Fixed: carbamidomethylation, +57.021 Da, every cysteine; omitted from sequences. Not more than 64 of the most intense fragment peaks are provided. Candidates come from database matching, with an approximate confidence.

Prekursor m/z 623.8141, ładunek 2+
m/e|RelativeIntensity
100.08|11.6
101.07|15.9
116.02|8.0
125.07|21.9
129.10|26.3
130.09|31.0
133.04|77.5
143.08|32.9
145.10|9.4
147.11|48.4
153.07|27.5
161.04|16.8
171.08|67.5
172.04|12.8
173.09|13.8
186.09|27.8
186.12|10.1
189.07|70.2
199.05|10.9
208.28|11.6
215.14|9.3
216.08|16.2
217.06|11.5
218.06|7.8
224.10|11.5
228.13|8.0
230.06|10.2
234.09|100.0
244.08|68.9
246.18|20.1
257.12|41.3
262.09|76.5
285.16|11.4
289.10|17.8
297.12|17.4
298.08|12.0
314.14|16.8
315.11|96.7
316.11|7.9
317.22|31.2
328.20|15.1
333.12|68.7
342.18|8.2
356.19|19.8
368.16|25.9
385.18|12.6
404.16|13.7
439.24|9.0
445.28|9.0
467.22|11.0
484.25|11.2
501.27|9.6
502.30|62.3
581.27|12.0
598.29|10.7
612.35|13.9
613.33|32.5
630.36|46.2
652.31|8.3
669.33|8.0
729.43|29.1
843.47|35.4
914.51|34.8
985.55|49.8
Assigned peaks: {"101.07": "immonium Q", "129.10": "y1-18", "130.09": "y1-17", "133.04": "a1", "143.08": "internal AA", "145.10": "internal TA-28", "147.11": "y1", "173.09": "internal TA", "186.09": "internal AN", "228.13": "internal VQ", "234.09": "a2", "244.08": "b2-18", "246.18": "y2", "257.12": "internal AAN", "262.09": "b2", "285.16": "internal ANV", "314.14": "internal QGQ", "315.11": "b3-18", "317.22": "y3", "333.12": "b3", "342.18": "internal NVQ", "356.19": "internal AANV", "385.18": "internal QGQA", "404.16": "b4", "445.28": "y4", "502.30": "y5", "613.33": "y6-17", "630.36": "y6", "729.43": "y7", "843.47": "y8", "914.51": "y9", "985.55": "y10"}
Match: CTAANVQGQAVK
Confidence: almost certain, 99%
PTMs: only the fixed ones
Molecular formula: C50H87N17O18S
Calculated mass: 1245.6136 Da
Mass error: +0.1 ppm
Explained intensity: 69%
From protein: Ig-like domain-containing protein (ICAM5, A0ABI7Z9L0)
Position in protein: 470-481
Residues whose order the peaks leave open: C1-T2

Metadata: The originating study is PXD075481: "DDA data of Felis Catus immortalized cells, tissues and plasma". Species of origin: Felis catus. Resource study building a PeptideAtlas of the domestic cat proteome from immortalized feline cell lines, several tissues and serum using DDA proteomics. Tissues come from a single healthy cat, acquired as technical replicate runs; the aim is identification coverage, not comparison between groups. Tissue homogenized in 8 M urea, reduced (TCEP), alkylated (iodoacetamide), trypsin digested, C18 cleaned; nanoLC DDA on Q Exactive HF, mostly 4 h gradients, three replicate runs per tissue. The digesting enzyme was trypsin. The mass spectrometer used was Q Exactive HF, with HCD as the fragmentation method.